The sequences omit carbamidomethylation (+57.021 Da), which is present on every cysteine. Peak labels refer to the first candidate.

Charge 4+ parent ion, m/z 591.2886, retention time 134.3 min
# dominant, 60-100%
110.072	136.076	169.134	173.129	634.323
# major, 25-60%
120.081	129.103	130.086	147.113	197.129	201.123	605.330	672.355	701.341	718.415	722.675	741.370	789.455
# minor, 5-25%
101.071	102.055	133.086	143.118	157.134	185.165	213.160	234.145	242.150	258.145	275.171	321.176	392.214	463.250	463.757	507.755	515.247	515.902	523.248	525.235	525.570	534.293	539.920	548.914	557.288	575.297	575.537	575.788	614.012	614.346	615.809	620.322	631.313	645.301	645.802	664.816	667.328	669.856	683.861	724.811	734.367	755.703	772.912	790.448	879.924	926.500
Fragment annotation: a2 at 169.134; Imm-H at 110.072; Imm-Y at 136.076; y1-H2O at 129.103; y8 at 718.415; y1 at 147.113; y19+++ at 722.675; y1-NH3 at 130.086; b2 at 197.129; y7 at 605.330; y9 at 789.455; b12+++ iso1 at 525.570; b12+++ at 525.235; y6 at 534.293; y3 at 321.176; y20+++ at 755.703; b13+++ at 548.914; y2 at 234.145; y13++ at 667.328; y4 at 392.214; b10++ iso1 at 645.802; y10 at 926.500; y10++ at 463.757; b8++ at 515.247; Imm-E at 102.055; y5 at 463.250; b10++ at 645.301
Leading candidate: PVMERWETPYM[Oxidation]HALAAAASSK
Probability: 98%
PTMs: oxidation on M11 | Calculated monoisotopic mass: 2361.1246 Da | Intensity explained: 53% | Bonds covered: 14 of 20 | Taxon: Homo sapiens | Measured neutral mass: 2361.125 Da | Order not shown by the fragments: M3-T8, P9-Y10

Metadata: Sample: Homo sapiens. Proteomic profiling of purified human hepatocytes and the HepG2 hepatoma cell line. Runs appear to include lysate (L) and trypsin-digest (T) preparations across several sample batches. Recorded for this sample: method: Q Exactive, LC-MS/MS. Protein cleavage by trypsin. Precursors were fragmented using HCD.